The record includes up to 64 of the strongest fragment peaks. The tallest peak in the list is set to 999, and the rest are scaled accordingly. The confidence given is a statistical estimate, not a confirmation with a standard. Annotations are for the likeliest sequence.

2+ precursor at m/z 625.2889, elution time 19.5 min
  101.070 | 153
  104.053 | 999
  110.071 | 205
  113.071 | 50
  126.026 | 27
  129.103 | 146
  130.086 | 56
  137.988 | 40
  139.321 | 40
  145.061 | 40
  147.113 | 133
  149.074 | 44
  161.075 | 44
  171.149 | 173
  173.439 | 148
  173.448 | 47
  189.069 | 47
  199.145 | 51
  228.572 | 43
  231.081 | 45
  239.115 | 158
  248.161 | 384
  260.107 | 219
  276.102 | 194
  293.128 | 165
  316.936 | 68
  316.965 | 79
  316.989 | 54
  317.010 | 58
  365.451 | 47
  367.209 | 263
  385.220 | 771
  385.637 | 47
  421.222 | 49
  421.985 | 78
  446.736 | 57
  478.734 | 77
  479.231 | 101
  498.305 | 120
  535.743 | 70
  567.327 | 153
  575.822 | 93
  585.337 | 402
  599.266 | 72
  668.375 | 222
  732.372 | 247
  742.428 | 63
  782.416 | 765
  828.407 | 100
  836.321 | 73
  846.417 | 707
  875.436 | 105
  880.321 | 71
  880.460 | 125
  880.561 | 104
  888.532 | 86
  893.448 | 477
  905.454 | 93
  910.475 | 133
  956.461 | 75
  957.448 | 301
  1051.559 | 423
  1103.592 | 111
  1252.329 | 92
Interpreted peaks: 147.11 y1 +K, 248.16 y2 +T, 385.22 y3 +H, 498.31 y4 +I, 585.34 y5 +S, 732.37 y6 +M[Oxidation], 846.42 y7 +N, 145.06 b2 +SG, 276.10 b3 +M, 129.10 y1-H2O, 130.09 y1-NH3, 367.21 y3-H2O, 567.33 y5-H2O, 668.38 y6-CH4SO, 782.42 y7-CH4SO, 828.41 y7-H2O, 910.48 y8-CH4SO, 956.46 y8-H2O, 957.45 y8-NH3, 478.73 y8-H2O(2+), 479.23 y8-NH3(2+), 161.08 internal GM-CO, 189.07 internal GM, 239.12 internal HT, 260.11 internal MQ, 101.07 imm. Q, 104.05 imm. M, 110.07 imm. H
Proposed sequence: SGMQNM[Oxidation]SIHTK
Reliability: secure, 99%
Modifications: oxidation on M6
Error: +3.3 ppm
Explained intensity: 68%
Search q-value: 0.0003
From protein: Keratin, type II cytoskeletal 8 (KRT8, P05787)
Location: 404-414
Measured neutral mass: 1248.563 Da

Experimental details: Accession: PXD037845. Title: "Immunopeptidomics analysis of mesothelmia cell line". Taxon: Homo sapiens. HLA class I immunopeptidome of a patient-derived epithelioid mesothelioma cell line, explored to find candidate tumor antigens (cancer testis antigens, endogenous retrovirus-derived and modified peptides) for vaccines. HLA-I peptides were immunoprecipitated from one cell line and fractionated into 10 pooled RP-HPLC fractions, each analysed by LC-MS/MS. Keep in mind that nobody digested this sample with a protease before measuring it. Mass spectrometer used: Orbitrap Fusion.